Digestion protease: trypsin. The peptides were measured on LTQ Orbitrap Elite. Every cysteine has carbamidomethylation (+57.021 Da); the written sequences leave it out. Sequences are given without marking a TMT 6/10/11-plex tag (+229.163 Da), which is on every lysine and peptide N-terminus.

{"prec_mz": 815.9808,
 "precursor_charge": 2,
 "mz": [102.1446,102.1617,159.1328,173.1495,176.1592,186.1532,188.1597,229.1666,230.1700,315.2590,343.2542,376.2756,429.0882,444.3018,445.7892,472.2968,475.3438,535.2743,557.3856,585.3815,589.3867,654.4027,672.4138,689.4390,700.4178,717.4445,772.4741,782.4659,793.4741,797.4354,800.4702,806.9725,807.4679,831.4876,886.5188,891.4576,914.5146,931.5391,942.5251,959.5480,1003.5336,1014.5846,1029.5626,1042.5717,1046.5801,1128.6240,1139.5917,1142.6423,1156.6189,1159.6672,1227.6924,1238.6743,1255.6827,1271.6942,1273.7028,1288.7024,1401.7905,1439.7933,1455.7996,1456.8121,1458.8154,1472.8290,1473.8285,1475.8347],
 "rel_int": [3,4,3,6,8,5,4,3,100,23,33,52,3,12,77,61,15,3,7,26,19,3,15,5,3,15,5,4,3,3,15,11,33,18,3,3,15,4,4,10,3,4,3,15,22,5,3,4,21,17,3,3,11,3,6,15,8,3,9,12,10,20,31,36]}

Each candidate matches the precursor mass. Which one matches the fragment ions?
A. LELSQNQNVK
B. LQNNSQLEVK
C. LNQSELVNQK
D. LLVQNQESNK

Choose A, LELSQNQNVK. Matching the b and y ions to the spectrum gives 18 for A, 6 for B, 6 for C and 4 for D.

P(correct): 99%
Assignments:
- 230.1700: tag ion
- 472.2968: b_2
- 376.2756: y_1
- 807.4679: parent-17^2
- 343.2542: b_1
- 585.3815: b_3
- 315.2590: a_1
- 1046.5801: y_7
- 1156.6189: b_8
- 589.3867: y_3
- 831.4876: y_5
- 1159.6672: y_8
- 800.4702: b_5
- 475.3438: y_2
- 1288.7024: y_9
- 1042.5717: b_7
- 914.5146: b_6
- 672.4138: b_4
- 717.4445: y_4
- 444.3018: a_2
- 806.9725: parent-18^2
- 1255.6827: b_9
- 959.5480: y_6
- 557.3856: a_3
- 1128.6240: a_8
- 772.4741: a_5
- 782.4659: b_5-18
- 942.5251: y_6-17
- 1142.6423: y_8-17
- 1014.5846: a_7
- 886.5188: a_6
- 1227.6924: a_9
- 700.4178: y_4-17
- 654.4027: b_4-18
- 1139.5917: b_8-17